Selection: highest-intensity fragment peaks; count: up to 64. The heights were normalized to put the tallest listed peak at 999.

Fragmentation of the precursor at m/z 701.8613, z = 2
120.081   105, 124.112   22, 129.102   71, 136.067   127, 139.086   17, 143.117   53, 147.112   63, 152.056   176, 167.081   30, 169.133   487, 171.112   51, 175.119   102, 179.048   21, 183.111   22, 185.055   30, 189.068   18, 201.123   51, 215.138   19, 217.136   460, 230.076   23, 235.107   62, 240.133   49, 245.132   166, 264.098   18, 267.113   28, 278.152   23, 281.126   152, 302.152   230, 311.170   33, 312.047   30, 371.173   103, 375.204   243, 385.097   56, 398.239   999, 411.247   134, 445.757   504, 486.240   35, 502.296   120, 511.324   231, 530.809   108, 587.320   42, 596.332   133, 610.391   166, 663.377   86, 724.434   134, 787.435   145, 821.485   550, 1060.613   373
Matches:
  LMGLS(+79.97)PNVLPGPK	secure
Theoretical neutral mass: 1401.7091 Da
Mass error: -0.8 ppm
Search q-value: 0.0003
Protein: Dachshund homolog 1 (DACH1, Q9UI36)
Protein's organism: Homo sapiens
Precursor neutral mass: 1401.708 Da
Specificity: one end was not made by the enzyme
Ions assigned:
129.10  y1-H2O
143.12  int. GL-CO
147.11  y1
171.11  int. GL
189.07  int. MG
217.14  a2
245.13  b2
302.15  b3
311.17  int. PNV
398.24  y4
411.25  y8++
445.76  y9-H3PO4++
502.30  y10-H3PO4++
511.32  y5
530.81  y11-H3PO4++
596.33  y12-H3PO4++
610.39  y6
724.43  y7
821.49  y8
1060.61  y11-H3PO4

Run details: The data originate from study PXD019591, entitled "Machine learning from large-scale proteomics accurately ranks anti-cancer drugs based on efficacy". The biological material was derived from Homo sapiens. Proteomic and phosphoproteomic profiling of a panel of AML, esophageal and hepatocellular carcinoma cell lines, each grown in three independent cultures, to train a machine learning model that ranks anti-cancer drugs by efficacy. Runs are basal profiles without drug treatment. Sample conditions: material: cancer cell line. Proteolytic enzyme: trypsin. Spectrometer: Q Exactive Plus.